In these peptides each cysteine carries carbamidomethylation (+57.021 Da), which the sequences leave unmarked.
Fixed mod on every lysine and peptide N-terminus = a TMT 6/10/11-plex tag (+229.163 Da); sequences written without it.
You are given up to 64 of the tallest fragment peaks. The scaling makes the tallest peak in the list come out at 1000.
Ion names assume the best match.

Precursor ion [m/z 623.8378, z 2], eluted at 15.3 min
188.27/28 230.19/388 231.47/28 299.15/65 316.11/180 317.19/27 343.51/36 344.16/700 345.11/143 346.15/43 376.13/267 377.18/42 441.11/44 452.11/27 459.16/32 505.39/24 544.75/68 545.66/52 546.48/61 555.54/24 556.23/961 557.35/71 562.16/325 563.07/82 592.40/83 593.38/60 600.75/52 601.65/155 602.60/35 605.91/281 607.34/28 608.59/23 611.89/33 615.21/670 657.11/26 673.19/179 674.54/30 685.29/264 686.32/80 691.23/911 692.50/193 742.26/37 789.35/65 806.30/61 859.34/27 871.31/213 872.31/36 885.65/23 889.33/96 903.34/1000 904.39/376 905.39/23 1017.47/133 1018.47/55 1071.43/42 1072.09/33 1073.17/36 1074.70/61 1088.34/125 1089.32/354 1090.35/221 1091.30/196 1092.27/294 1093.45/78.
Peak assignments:
mz,ion
903.34,y6
556.23,b3
691.23,y4
344.16,b1
615.21,precursor-H2O++
904.39,y6 13C
562.16,y3
376.13,y1
685.29,b4
871.31,b6
316.11,a1
673.19,y4-H2O
563.07,y3 13C
686.32,b4 13C
557.35,b3 13C
789.35,y5-NH3
806.30,y5
441.11,b2
377.18,y1 13C
742.26,b5
872.31,b6 13C
452.11,y6++
Leading candidate: NPDEGEK
Match probability: 65%
Also possible: NPN[+0.9840]EGEK (prob. 20%); something unlisted (prob. 15%)
More than one peptide fits the precursor and some of the fragments.
Precursor neutral mass: 1245.661 Da

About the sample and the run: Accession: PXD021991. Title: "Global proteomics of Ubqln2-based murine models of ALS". The study's record names Homo sapiens and Mus musculus. Sample conditions: material: hippocampus; tmt channels: Ubqln2 knockout and wild type littermates mixed; method: TMT10-plex SPS-MS3, Orbitrap Fusion; fraction: 5. Digestion was done with trypsin. Acquired with CID fragmentation. Expect fragment mass errors of up to 0.5 m/z.